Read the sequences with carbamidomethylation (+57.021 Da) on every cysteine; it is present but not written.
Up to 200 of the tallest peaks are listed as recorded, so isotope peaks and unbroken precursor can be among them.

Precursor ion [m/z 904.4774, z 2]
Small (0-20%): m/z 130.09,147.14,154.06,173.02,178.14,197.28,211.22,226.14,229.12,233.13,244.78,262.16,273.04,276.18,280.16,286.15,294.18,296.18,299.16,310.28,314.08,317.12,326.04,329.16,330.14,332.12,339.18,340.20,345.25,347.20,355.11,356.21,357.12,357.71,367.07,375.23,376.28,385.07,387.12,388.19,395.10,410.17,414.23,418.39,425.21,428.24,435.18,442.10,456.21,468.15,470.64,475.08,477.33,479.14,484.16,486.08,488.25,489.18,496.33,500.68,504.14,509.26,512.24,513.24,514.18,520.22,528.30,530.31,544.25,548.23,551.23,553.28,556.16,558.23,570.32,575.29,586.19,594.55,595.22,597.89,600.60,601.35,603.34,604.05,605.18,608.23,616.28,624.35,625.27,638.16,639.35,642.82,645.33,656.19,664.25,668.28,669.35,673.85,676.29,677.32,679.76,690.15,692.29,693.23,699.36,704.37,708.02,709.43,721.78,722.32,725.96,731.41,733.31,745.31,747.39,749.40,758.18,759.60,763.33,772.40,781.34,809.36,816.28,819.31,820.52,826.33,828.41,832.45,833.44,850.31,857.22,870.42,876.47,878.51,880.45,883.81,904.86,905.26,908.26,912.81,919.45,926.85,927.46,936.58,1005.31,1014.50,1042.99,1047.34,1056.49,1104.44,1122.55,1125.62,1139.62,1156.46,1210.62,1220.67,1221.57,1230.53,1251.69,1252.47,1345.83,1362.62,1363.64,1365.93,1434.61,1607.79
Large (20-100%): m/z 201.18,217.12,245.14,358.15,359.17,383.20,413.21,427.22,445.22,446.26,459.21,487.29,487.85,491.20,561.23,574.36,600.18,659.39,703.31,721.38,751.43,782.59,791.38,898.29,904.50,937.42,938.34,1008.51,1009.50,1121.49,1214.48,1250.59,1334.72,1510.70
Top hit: SLPFLEIASEFQEAVK
Match probability: 99%
Matched intensity: 19% | Protein: Twin-arginine translocation pathway signal (Tery_4464, Q10WC3) | Measured neutral mass: 1806.940 Da | Order not fixed by the main ion series: S1-L2, S9-E10, A14-V15
Ion assignments: 130.09 is y1-17, 147.14 is y1, 201.18 is b2, 229.12 is y2-17, 280.16 is b3-18, 317.12 is y3, 427.22 is b4-18, 445.22 is b4, 446.26 is y4, 530.31 is a5, 574.36 is y5, 575.29 is y5+i, 659.39 is a6, 669.35 is b6-18, 721.38 is y6, 832.45 is y7-18, 937.42 is y8, 938.34 is y8+i, 1008.51 is y9, 1121.49 is y10, 1122.55 is y10+i, 1250.59 is y11, 1251.69 is y11+i, 1362.62 is b12, 1363.64 is y12, 1510.70 is y13, 1607.79 is y14

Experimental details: Sampled organism(s): Trichodesmium erythraeum IMS101. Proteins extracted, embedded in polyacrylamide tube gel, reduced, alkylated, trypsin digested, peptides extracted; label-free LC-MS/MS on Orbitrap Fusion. The sample: strain: IMS101. The sample was digested using trypsin. Spectrometer: Orbitrap Fusion. The fragment scans are low resolution (about ±0.5 m/z).